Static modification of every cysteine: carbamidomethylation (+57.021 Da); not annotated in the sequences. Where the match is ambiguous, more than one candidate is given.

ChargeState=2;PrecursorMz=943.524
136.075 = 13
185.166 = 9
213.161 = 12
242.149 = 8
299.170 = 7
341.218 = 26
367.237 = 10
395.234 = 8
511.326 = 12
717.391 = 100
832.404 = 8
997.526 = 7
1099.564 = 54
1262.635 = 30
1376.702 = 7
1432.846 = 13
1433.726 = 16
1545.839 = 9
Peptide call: LVQLGIYPAVDPLASSSR, very likely
Molecular formula: C85H140N22O26
Theoretical neutral mass: 1885.0309 Da
Cleavages seen: 7 of 17
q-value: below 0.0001
Residues the ladder does not order: L1-V2, L4-G5, P8-V10, P12-R18
Ions assigned:
136.075 imm(Y)
185.166 a_2
213.161 b_2
242.149 internal QL
299.170 internal QLG
341.218 b_3
511.326 b_5
717.391 y_7
832.404 y_8
1099.564 y_11
1262.635 y_12
1432.846 b_14-H2O
1545.839 y_15

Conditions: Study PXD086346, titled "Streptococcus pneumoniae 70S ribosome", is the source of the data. Origin (species): Streptococcus pneumoniae TIGR4. Conditions of this sample: strain: TIGR4; material: purified 70S ribosome; genotype: wild type; extract: in-gel trypsin digest, three gel slices. Digested with trypsin. The instrument used was Q Exactive HF.